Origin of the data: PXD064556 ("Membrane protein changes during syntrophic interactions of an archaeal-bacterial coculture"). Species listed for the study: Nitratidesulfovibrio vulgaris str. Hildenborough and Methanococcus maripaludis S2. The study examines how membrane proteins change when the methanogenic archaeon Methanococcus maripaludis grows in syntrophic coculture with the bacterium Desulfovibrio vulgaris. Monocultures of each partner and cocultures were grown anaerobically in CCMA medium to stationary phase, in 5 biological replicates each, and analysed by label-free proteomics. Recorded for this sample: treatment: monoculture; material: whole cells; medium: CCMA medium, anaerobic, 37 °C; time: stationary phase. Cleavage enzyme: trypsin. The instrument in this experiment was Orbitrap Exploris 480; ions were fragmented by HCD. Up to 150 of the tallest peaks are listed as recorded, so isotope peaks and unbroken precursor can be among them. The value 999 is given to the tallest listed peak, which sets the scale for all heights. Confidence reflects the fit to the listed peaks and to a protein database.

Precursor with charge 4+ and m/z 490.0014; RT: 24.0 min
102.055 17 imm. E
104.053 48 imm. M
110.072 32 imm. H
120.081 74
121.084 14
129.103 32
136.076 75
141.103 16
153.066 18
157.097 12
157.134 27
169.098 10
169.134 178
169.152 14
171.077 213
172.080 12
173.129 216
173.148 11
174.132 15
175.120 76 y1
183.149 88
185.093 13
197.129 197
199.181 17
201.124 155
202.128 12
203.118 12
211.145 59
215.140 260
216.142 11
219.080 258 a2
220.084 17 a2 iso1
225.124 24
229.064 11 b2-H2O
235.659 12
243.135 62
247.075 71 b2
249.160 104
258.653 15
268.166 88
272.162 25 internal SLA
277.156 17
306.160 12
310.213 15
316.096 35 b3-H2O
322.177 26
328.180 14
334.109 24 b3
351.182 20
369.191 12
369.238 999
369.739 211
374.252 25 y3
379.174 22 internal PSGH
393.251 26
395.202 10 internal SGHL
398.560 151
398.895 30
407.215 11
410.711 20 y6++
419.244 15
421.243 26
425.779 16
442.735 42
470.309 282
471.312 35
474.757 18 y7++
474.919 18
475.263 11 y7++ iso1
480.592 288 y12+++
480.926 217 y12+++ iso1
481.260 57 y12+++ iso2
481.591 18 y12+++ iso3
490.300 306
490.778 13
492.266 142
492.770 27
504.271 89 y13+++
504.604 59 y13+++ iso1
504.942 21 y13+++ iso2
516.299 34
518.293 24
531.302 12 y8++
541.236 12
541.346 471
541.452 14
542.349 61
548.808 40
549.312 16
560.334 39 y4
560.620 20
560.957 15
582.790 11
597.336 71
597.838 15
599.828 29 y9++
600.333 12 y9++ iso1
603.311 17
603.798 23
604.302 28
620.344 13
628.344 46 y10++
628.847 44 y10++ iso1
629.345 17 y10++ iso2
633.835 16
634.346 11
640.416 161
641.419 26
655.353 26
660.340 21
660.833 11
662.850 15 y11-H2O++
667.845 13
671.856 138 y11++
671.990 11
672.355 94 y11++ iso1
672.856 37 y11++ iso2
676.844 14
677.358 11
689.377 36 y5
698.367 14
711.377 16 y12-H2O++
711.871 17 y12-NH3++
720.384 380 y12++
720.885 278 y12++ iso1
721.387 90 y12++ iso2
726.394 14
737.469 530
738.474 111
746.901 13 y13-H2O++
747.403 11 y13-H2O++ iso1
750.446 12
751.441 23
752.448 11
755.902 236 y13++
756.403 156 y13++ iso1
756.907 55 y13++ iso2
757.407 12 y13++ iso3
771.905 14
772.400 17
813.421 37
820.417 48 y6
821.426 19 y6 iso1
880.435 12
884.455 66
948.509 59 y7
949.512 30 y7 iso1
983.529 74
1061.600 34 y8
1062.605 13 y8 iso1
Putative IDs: {"DMSLAPSGHLKMEWAKR": "99%"}
Theoretical neutral mass: 1955.9710 Da
Precursor mass error: +2.8 ppm
Share of listed intensity explained: 34%
Backbone bonds with an ion: 14 of 16
Protein: S-inosyl-L-homocysteine hydrolase (ahcY, Q6LYR8)
Residues: 6-22
Probably co-isolated: YIPIVASAHETIR/3 at m/z 490.61, with 277.156 -> b2, 518.293 -> y4, 655.353 -> y5, 726.394 -> y6, 813.421 -> y7, 884.455 -> y8, 983.529 -> y9